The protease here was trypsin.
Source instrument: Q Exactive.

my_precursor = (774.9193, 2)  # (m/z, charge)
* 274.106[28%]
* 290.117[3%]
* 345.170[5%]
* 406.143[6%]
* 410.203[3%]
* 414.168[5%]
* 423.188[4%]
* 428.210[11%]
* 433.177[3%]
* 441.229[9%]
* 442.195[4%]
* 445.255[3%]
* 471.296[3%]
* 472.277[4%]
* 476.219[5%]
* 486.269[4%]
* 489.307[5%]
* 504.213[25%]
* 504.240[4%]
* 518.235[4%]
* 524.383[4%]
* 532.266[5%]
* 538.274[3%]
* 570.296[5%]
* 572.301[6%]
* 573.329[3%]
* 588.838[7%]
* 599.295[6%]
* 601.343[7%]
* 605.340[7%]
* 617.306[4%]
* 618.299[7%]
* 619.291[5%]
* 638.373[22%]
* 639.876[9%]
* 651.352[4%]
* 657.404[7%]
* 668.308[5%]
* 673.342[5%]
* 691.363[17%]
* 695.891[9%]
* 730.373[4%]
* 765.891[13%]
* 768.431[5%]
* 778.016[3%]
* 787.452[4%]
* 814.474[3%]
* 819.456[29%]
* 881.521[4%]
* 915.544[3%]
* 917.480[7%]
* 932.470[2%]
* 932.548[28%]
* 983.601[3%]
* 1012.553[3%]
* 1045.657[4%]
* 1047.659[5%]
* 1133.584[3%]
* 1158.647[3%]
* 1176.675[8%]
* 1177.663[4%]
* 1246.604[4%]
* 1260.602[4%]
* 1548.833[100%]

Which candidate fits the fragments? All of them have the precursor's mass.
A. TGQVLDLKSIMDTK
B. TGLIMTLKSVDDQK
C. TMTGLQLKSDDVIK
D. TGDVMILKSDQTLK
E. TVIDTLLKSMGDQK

D; TGDVMILKSDQTLK.

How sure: very strong
Peak assignments:
ion	m/z
b3	274.106
y4-H2O	471.296
y4-NH3	472.277
a5	476.219
y4	489.307
b5	504.213
y10(2+)	588.838
b6-H2O	599.295
b6	617.306
y11(2+)	638.373
y6-H2O	673.342
y6	691.363
y12(2+)	695.891
b7	730.373
y7	819.456
y8	932.548
y10-H2O	1158.647
y10	1176.675
parent	1548.833